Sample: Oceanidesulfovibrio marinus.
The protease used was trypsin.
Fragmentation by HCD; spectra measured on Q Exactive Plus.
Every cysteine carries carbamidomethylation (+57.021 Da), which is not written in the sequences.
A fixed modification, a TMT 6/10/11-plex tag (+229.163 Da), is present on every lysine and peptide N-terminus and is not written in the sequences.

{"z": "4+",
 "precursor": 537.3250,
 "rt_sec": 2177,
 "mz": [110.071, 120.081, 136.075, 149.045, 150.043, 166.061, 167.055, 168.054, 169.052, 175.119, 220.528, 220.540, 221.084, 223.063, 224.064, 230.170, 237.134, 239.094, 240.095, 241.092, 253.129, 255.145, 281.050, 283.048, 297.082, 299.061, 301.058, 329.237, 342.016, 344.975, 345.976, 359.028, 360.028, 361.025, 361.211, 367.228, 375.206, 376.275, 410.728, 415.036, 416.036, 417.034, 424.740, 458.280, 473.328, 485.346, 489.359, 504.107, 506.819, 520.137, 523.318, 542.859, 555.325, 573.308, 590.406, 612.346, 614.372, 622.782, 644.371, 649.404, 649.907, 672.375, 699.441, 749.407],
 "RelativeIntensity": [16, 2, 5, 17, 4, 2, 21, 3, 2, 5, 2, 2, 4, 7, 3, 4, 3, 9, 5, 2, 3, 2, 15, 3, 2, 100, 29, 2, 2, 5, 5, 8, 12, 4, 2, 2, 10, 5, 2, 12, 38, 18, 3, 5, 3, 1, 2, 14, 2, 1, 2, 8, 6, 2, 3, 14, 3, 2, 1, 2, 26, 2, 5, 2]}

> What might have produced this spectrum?
KVGLLDVDVHGPSVPR - 0.99

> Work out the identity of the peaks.
y1 = 175.119, y5 = 555.325, y6 = 612.346, y7 = 749.407, y7++ = 375.206, y8++ = 424.740, b5++ = 485.346, b6++ = 542.859, b8++ = 649.907, b9++ = 699.441, y2-NH3 = 255.145, imm(H) = 110.071, intact tag = 230.170

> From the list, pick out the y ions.
y1, y5, y6, y7 and y8.